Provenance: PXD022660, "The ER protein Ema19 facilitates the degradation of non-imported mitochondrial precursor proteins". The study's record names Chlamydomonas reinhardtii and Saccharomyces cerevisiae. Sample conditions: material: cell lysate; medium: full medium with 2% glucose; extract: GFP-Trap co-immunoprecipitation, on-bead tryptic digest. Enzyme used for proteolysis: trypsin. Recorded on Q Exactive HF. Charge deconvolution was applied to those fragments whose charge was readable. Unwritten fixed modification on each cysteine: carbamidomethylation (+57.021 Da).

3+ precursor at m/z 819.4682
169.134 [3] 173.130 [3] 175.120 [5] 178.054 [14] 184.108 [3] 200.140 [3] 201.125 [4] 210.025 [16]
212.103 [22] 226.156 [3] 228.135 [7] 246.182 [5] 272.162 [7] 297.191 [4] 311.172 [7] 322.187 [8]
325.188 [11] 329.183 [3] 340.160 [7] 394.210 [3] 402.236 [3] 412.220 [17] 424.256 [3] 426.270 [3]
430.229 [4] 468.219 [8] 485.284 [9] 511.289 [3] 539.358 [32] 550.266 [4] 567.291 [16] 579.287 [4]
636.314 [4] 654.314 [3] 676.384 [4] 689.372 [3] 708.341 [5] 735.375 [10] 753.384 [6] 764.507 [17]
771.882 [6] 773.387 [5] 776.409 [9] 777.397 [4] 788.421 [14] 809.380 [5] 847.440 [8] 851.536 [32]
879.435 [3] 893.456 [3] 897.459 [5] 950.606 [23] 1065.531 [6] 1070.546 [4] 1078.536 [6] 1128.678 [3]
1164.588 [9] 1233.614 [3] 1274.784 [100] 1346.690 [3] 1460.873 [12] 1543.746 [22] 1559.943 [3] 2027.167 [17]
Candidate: TGLGTPNQQVSVPNIVSPKPPVVK (confidence 99%)
Mods: none; Elemental formula: C110H186N30O33; Intensity explained: 66%; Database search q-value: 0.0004; Protein match: COPII coat assembly protein SEC16 (SEC16, P48415); Location: 591-614; Taxon: Saccharomyces cerevisiae; Neutral mass: 2455.383 Da
Interpreted peaks:
246.182,y2
173.130,y3(2+)
539.358,y5
764.507,y7
851.536,y8
426.270,y8(2+)
950.606,y9
1274.784,y12
1460.873,y14
1559.943,y15
2027.167,y19
272.162,b3
329.183,b4
430.229,b5
897.459,b9
311.172,b4-H2O
412.220,b5-H2O
879.435,b9-H2O
1065.531,b11-H2O
1164.588,b12-H2O
402.236,a5
184.108,internal-PN-CO
200.140,internal-QV-CO
212.103,internal-PN
226.156,internal-PK
228.135,internal-QV
325.188,internal-PNI
340.160,internal-PNQ
424.256,internal-VPNI
468.219,internal-PNQQ
511.289,internal-PNIVS
567.291,internal-PNQQV